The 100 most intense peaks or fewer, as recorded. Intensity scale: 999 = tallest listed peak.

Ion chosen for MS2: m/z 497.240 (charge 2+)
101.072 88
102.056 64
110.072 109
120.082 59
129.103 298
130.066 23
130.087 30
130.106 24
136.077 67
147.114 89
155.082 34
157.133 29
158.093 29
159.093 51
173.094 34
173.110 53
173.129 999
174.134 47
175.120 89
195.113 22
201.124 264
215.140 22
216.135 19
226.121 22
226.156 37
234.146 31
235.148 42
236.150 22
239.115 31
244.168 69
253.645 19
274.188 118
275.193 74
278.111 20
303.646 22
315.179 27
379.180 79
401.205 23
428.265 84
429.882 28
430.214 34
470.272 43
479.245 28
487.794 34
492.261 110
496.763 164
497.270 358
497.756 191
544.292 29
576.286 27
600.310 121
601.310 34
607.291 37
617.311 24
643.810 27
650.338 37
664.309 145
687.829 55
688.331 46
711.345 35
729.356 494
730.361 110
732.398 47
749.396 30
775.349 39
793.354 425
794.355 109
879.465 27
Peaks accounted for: y1 at 175.120 | y3 at 379.180 | y4 at 492.261 | y5 at 607.291 | y6 at 664.309 | y7 at 793.354 | b2 at 201.124 | y1-NH3 at 158.093 | y3-CH4SO at 315.179 | y4-CH4SO at 428.265 | y6-CH4SO at 600.310 | y7-CH4SO at 729.356 | y7-H2O at 775.349 | a2 at 173.129 | immonium E at 102.056 | a2 isotope at 174.134 | y6-CH4SO isotope at 601.310 | y7-CH4SO isotope at 730.361 | y7 isotope at 794.355
Proposed peptide: TVEGDLGM[Oxidation]R (almost certain)
Monoisotopic mass: 992.4597 Da; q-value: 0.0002; Protein match: Protein MutL (DEACI_0130, A0A8S0WKN9); Organism: Acididesulfobacillus acetoxydans; Neutral mass: 992.465 Da; Stretches of unproven order: T1-V2, G7-M8

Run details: The analysed material came from Acididesulfobacillus acetoxydans. Sample details: strain: DSM 29876; material: cells; medium: anoxic basal medium with glycerol and yeast extract; time: mid-exponential phase; treatment: nitrate as electron acceptor (20 mM nitrate). The proteins had been digested by trypsin. Mass spectrometer Orbitrap Exploris 480, fragmentation HCD.